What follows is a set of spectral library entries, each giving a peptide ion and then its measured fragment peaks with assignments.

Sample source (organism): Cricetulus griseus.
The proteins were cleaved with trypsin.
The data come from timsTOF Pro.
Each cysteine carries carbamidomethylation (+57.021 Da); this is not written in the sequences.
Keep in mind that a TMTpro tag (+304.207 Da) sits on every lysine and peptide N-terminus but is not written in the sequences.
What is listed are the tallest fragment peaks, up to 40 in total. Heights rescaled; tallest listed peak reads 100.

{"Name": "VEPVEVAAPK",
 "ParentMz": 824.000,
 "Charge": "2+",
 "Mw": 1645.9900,
 "mass_to_charge": [141.101, 169.128, 253.244, 255.250, 259.264, 261.270, 263.278, 267.292, 376.283, 404.286, 533.326, 548.371, 619.406, 630.391, 688.359, 690.443, 706.369, 729.445, 789.523, 791.473, 814.992, 858.481, 906.457, 918.556, 957.555, 1028.596, 1099.630, 1114.682, 1646.814, 1646.996],
 "height": [1, 2, 22, 29, 26, 28, 30, 26, 1, 4, 8, 12, 4, 1, 1, 4, 1, 2, 2, 2, 2, 4, 1, 1, 3, 2, 4, 3, 2, 100],
 "label": ["", "", "", "", "", "", "", "", "a1", "b1", "b2", "y2", "y3", "", "", "y4", "", "b4", "y5", "", "p-H2O 2+", "b5", "", "y6", "b6", "b7", "b8", "y8", "", "p"]}
Assignment confidence: 0.99

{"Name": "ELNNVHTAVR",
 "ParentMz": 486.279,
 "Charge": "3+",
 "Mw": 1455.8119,
 "mass_to_charge": [110.072, 145.096, 158.094, 166.094, 167.089, 211.116, 215.137, 219.125, 229.121, 231.089, 239.131, 253.238, 255.250, 259.259, 263.278, 265.280, 285.190, 297.183, 345.223, 349.235, 351.164, 353.191, 367.140, 387.177, 389.160, 406.262, 434.256, 441.200, 446.270, 477.226, 519.345, 547.338, 566.317, 583.330, 633.398, 661.382, 747.430, 775.433, 776.424, 796.431],
 "height": [100, 24, 18, 44, 11, 5, 4, 8, 8, 14, 15, 69, 58, 76, 64, 71, 17, 9, 13, 20, 13, 11, 7, 5, 9, 13, 37, 6, 15, 9, 9, 16, 7, 18, 6, 23, 6, 8, 4, 4],
 "label": ["imm. H", "", "y1-NH3", "", "", "", "", "", "", "", "", "", "", "", "", "", "", "", "y3", "", "", "", "", "", "", "a1", "b1", "", "y4", "", "a2", "b2", "", "y5", "", "b3", "a4", "b4", "", "y7"]}
Assignment confidence: 0.99